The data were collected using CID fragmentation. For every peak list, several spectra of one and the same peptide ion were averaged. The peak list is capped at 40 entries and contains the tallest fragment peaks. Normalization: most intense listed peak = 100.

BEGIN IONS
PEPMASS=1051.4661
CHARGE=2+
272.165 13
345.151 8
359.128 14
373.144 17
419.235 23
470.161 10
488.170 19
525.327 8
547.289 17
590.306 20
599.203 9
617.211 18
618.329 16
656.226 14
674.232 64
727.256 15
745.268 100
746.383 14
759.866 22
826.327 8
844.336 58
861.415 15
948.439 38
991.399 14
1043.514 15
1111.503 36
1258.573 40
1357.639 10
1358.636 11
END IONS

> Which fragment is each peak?
272.165	y2
419.235	y3
547.289	y4
618.329	y5
746.383	y6
861.415	y7
948.439	y8
1111.503	y9
1258.573	y10
1357.639	y11
373.144	b3
488.170	b4
617.211	b5
674.232	b6
745.268	b7
844.336	b8
991.399	b9
470.161	b4-H2O
599.203	b5-H2O
656.226	b6-H2O
727.256	b7-H2O
826.327	b8-H2O
345.151	a3
359.128	internal GWD
1358.636	y11 M+1

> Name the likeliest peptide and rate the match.
(ac)-SGWDEGAVFYSDQAQFPR
Confidence: confident
Alternative assignments: nothing close